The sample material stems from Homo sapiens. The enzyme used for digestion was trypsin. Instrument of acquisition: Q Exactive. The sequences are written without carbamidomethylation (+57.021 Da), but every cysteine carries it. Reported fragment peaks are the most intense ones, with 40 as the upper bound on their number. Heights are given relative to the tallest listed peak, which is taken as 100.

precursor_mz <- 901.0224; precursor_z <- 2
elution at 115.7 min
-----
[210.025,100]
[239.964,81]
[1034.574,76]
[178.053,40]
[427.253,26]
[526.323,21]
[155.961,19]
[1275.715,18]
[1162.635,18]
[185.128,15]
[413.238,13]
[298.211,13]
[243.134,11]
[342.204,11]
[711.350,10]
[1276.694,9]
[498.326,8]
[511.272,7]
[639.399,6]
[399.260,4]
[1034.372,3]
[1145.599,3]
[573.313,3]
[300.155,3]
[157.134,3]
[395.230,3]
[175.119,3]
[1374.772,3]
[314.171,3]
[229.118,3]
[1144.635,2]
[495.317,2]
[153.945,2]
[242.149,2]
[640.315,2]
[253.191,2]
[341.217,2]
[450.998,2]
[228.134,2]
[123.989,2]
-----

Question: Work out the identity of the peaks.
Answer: 1034.574 = y9, 427.253 = b4, 526.323 = b5, 1275.715 = y11, 1162.635 = y10, 185.128 = b2, 298.211 = b3, 243.134 = internal-IE, 342.204 = internal-IEV, 711.350 = y6, 498.326 = a5, 511.272 = y4, 639.399 = b6, 399.260 = a4, 1145.599 = y10-17, 157.134 = a2, 175.119 = y1, 1374.772 = y12, 314.171 = internal-IAE, 229.118 = internal-EV, 242.149 = internal-LQ, 640.315 = y5, 341.217 = internal-VLQ

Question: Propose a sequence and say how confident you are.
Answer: ALIEVLQPLIAEHQAR (confidence 0.99)

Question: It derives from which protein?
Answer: Tryptophan--tRNA ligase, cytoplasmic (WARS1, P23381), residues 433 to 448.